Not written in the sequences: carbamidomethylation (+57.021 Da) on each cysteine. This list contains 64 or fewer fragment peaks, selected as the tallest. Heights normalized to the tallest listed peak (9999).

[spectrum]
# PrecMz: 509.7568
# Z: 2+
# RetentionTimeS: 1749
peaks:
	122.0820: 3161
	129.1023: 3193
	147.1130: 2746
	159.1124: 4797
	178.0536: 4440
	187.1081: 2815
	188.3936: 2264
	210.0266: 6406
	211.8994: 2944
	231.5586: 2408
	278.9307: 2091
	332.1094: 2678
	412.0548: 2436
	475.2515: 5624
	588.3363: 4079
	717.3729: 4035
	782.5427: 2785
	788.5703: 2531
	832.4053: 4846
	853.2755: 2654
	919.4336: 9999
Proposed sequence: VSDELAQEK
Match probability: 0.99
Alternative assignments: none
PTMs: none
Formula: C42H71N11O18
Matched intensity: 57%
Cleavages seen: 6 of 8
Measured neutral mass: 1017.499 Da
Explained peaks:
919.4336,y8+
475.2515,y4+
832.4053,y7+
159.1124,a2+
588.3363,y5+
717.3729,y6+
129.1023,y1-H2O+
187.1081,b2+
147.1130,y1+
332.1094,int(SDE)

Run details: Digested with trypsin. Data were collected with HCD fragmentation on Q Exactive.